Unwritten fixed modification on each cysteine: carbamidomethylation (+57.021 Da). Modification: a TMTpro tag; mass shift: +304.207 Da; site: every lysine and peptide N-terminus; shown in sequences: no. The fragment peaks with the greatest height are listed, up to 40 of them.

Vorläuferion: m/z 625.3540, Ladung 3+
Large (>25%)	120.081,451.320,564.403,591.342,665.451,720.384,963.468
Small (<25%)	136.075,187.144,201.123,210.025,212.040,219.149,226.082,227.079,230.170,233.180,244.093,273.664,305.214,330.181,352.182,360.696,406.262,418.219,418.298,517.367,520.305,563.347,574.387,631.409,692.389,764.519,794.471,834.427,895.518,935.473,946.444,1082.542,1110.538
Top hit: TNAENEFVTIK (prob. 99%)
Formula: C71[13C]14H138N16[15N]4O26; Theoretical neutral mass: 1873.0442 Da; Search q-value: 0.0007
Peak annotations: {"b6": 963.468, "y1": 451.320, "F immonium": 120.081, "b4": 720.384, "y3": 665.451, "b3": 591.342, "y2": 564.403, "b5": 834.427, "b2": 520.305, "int. EN": 244.093, "y4": 764.519, "int. EN-18": 226.082, "b7": 1110.538, "b1": 406.262, "a6": 935.473, "cleaved tag": 305.214, "b6-17": 946.444, "a3": 563.347, "a4": 692.389, "int. VT": 201.123, "a7": 1082.542}

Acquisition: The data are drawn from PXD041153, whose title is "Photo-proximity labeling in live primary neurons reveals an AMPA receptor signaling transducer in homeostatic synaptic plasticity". In terms of species, the sample is from Rattus norvegicus. Antibody-directed photo-proximity biotinylation in live neurons, streptavidin enrichment, digestion, TMT labelling and fractionation; nanoLC C18 120 min gradient on Orbitrap Exploris 480 with FAIMS (-50/-57/-64 V), positive DDA, HCD. The proteins were cleaved with trypsin. The spectra were recorded on Orbitrap Exploris 480. Fragment peaks have been charge-reduced to 1+ wherever their charge could be determined.